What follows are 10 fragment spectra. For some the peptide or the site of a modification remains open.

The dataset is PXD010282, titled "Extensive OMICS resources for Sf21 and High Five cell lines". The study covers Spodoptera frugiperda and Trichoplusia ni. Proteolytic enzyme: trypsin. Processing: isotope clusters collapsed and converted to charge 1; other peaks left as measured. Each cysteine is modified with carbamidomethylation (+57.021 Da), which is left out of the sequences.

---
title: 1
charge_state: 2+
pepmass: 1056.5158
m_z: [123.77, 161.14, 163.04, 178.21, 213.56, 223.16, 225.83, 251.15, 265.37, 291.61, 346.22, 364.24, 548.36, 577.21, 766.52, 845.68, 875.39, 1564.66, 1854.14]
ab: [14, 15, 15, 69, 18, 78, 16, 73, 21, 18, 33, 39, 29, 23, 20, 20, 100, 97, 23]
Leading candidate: HILLAPFCGDIPCEDNIK, probability 0.60
Ion assignments:
a2: 223.16
b2: 251.15
b3-H2O: 346.22
b3: 364.24
b5: 548.36
y7: 875.39
y13: 1564.66

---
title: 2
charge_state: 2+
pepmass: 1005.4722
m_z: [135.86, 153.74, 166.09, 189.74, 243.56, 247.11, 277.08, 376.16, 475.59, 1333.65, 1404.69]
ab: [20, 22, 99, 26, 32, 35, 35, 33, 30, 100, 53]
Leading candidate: VM(ox)ETEAWNDLTDVELTK, probability 0.90
Error: -0.0 ppm | Explained intensity: 53% | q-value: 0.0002
Ion assignments:
b2: 247.11
internal-M(ox)E: 277.08
b3: 376.16
y11: 1333.65
y12: 1404.69

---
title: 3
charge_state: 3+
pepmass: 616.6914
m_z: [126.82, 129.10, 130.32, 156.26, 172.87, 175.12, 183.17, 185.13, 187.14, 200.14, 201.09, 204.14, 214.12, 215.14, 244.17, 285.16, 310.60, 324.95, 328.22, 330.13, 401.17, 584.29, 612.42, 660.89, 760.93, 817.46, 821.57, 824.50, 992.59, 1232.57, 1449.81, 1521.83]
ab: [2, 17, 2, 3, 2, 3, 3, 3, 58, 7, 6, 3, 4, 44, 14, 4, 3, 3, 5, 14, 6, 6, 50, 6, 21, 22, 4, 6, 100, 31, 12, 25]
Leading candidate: TLIAEEAKPAPDPLVRK, probability 0.90
Error: +0.4 ppm | Explained intensity: 76% | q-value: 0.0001
Ion assignments:
y1-H2O: 129.10
internal-IA: 185.13
a2: 187.14
internal-AK: 200.14
internal-AE: 201.09
b2: 215.14
b3: 328.22
internal-AEE: 330.13
internal-AEEA: 401.17
y5: 612.42
y14++: 760.93
y15++: 817.46
y7: 824.50
y9: 992.59
y13: 1449.81

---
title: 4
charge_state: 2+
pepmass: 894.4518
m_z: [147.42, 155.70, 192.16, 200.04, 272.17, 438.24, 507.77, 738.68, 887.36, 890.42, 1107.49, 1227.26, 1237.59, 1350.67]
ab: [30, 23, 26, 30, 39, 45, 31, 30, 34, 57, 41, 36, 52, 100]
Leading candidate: RGEIGFDDFSLLYQK, probability 0.60
Ion assignments:
y3: 438.24
b8: 890.42
b10-NH3: 1107.49
b11: 1237.59
b12: 1350.67

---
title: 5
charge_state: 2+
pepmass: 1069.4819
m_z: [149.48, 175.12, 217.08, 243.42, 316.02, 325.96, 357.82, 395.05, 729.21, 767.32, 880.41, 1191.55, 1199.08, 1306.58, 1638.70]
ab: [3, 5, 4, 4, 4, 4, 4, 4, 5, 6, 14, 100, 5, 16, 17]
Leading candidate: LATDVSNMDPDVLMNSMER, probability 0.90
Error: +0.1 ppm | Explained intensity: 83% | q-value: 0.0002
Ion assignments:
y1: 175.12
internal-TD: 217.08
y6: 767.32
y7: 880.41
y10: 1191.55
y11: 1306.58
y14: 1638.70

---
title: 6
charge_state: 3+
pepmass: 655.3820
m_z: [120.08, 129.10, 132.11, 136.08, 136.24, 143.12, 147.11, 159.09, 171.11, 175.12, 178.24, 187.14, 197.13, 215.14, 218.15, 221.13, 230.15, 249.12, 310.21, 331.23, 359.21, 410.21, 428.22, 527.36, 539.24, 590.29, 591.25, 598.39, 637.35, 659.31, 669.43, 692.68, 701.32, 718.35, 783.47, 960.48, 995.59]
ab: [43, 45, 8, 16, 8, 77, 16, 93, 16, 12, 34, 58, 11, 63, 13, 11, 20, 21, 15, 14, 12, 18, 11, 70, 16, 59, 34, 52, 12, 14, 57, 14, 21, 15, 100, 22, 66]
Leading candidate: GILTKPNISAWNAAPVIAK, probability 0.99
Error: -0.7 ppm | Explained intensity: 66% | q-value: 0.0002
Ion assignments:
y1-H2O: 129.10
a2: 143.12
y1: 147.11
immonium W: 159.09
b2: 171.11
internal-LT-CO: 187.14
internal-PV: 197.13
internal-LT: 215.14
y2: 218.15
internal-TK: 230.15
internal-PVI: 310.21
y3: 331.23
y5: 527.36
y6: 598.39
y7: 669.43
y8: 783.47
b10: 995.59

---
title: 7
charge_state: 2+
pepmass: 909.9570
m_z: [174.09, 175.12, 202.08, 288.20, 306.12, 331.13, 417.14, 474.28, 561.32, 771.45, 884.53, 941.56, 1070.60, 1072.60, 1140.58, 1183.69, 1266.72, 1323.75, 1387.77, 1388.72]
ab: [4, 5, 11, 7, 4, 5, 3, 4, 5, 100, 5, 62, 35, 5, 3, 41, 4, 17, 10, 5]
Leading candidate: NSETGM(ox)LEGLPLSWLR, probability 0.99
Error: +0.7 ppm | Explained intensity: 92% | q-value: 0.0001
Ion assignments:
a2: 174.09
y1: 175.12
b2: 202.08
y2: 288.20
internal-TGM(ox): 306.12
b3: 331.13
y3: 474.28
y4: 561.32
y6: 771.45
y7: 884.53
y8: 941.56
y9: 1070.60
y10: 1183.69
y11-CH4SO: 1266.72
y12-CH4SO: 1323.75

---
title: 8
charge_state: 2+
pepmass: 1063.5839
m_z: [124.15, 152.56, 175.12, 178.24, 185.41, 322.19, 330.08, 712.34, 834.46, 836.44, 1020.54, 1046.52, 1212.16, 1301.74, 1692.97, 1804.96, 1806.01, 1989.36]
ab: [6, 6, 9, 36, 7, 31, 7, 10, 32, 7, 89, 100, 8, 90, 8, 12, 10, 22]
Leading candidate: ALHFEGGLPVTSNLLTTISR, probability 0.60
Ion assignments:
y1: 175.12
b3: 322.19
b7: 712.34
y12: 1301.74
y17: 1804.96

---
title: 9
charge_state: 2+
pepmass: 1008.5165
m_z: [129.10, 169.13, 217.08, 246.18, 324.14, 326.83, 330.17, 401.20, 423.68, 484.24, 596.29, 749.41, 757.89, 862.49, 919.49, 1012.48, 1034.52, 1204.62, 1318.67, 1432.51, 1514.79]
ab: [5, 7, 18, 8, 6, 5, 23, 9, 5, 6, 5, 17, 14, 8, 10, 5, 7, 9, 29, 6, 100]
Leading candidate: TDIATPVNGLDSNTNSAVKV, probability 0.90
Error: +0.7 ppm | Explained intensity: 75% | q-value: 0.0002
Ion assignments:
b2: 217.08
y2: 246.18
b3: 330.17
b4: 401.20
y15++: 757.89
y9: 919.49
y10: 1034.52
y12: 1204.62
y13: 1318.67
y15: 1514.79

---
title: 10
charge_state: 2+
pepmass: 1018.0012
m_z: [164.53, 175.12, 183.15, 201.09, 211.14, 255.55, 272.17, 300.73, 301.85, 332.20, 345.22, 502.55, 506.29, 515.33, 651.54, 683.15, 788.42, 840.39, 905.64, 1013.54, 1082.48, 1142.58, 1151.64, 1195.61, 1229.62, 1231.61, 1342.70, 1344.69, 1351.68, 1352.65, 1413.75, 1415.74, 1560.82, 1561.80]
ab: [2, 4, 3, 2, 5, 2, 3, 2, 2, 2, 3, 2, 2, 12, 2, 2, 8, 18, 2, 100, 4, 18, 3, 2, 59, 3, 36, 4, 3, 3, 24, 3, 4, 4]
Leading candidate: GSLGCFALSEPGAGTDVAGIR, probability 0.99
Error: +1.9 ppm | Explained intensity: 77% | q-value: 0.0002
Ion assignments:
y1: 175.12
internal-FAL: 332.20
y3: 345.22
y5: 515.33
y8: 788.42
y11: 1013.54
y12: 1142.58
y13: 1229.62
y14: 1342.70
y15: 1413.75
y16: 1560.82